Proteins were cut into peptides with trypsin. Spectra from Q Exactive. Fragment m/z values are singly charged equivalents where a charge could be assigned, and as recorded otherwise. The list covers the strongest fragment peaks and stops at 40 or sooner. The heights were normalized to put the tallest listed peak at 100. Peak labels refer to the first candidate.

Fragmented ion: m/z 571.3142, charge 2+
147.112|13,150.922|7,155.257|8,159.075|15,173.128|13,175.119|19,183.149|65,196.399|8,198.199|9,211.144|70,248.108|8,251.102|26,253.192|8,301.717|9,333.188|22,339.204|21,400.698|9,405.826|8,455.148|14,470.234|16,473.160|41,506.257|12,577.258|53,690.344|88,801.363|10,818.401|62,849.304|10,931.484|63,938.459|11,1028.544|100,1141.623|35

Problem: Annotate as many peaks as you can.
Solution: 175.119 (y1 +R), 333.188 (y3 +AS), 577.258 (y5 +ED), 690.344 (y6 +I), 818.401 (y7 +Q), 931.484 (y8 +L), 1028.544 (y9 +P), 211.144 (b2 +LP), 400.698 (y7-18^2), 506.257 (y9-17^2), 183.149 (a2), 1141.623 (precursor), 159.075 (AS internal), 339.204 (PLQ internal)

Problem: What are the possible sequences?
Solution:
1. LPLQIEDASR, probability 99%

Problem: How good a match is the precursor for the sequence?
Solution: m/z (calc) = 571.3142; error = 0.0 ppm.

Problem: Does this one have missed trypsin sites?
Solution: Count: 0.

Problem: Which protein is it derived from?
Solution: Aspartate--tRNA ligase, cytoplasmic (dars-1, Q03577), residues 176 to 185.